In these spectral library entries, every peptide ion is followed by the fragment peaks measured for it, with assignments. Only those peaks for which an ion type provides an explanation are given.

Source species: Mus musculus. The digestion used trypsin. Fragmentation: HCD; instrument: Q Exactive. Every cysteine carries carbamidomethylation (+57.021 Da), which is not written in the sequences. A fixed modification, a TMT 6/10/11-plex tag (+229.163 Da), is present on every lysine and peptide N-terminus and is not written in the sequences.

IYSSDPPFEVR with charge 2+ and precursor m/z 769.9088
230.171   100 (cleaved tag)
744.405   77 (y6)
795.410   42 (b5)
343.255   31 (b1)
274.188   27 (y2)
315.260   25 (a1)
175.119   19 (y1)
136.076   12 (Imm-Y)
506.319   12 (b2)
471.225   11 (PPFE internal)
727.380   8 (y6-NH3)
120.081   8 (Imm-F)
374.171   6 (PFE internal)
570.292   6 (PPFEV internal)
593.351   5 (b3)
158.093   5 (y1-NH3)
680.381   4 (b4)
342.182   4 (PPF internal)
726.394   4 (y6-H2O)
245.129   4 (PF internal)
777.398   4 (b5-H2O)
662.374   4 (b4-H2O)
217.134   3 (PF-CO internal)
647.350   3 (y5)
478.323   2 (a2)
Estimated confidence: 0.99

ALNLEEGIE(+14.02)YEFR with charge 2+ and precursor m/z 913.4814
230.170   100 (cleaved tag)
301.207   72 (b1)
322.187   52 (y2)
528.335   43 (b3)
273.212   36 (a1)
175.119   32 (y1)
414.291   28 (b2)
956.525   27 (b7)
927.458   20 (y7)
770.461   19 (b5)
120.081   19 (Imm-F)
641.419   18 (b4)
158.093   16 (y1-NH3)
305.161   14 (y2-NH3)
386.297   12 (a2)
136.076   12 (Imm-Y)
899.504   11 (b6)
1069.610   11 (b8)
613.424   10 (a4)
1056.501   9 (y8)
500.340   8 (a3)
1212.669   7 (b9)
112.087   6 (Imm-R-NH3)
1413.671   6 (y11 M+1)
1525.754   6 (y12)
1412.671   5 (y11)
1185.544   5 (y9)
293.113   5 (YE internal)
742.466   4 (a5)
904.973   4 (prec-NH3 2+)
1298.629   4 (y10)
102.055   4 (Imm-E)
228.134   4 (LN internal)
614.293   4 (y4)
314.171   3 (GIE(+14.02) internal)
1041.616   3 (a8)
757.351   3 (y5)
451.230   3 (y3)
597.267   3 (y4-NH3)
157.109   3 (y1-H2O)
1395.645   3 (y11-NH3)
Estimated confidence: 0.90

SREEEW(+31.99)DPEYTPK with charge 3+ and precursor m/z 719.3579
597.267   100 (b7 2+)
473.329   100 (y2)
230.170   87 (cleaved tag)
376.276   56 (y1)
539.755   17 (b6 2+)
963.535   12 (y6)
136.076   12 (Imm-Y)
227.103   11 (PE internal)
574.377   10 (y3)
1193.525   9 (b7)
366.198   9 (b4 2+)
237.168   9 (y2 2+)
710.815   8 (b9 2+ M+1)
430.720   8 (b5 2+)
737.438   7 (y4)
102.056   7 (Imm-E)
860.432   7 (b5)
714.357   7 (b4-NH3)
710.316   6 (b9 2+)
588.263   6 (b7-H2O 2+)
843.406   6 (b5-NH3)
585.320   5 (b3-NH3)
199.108   5 (TP internal)
237.155   5 (b2 2+)
Estimated confidence: 0.90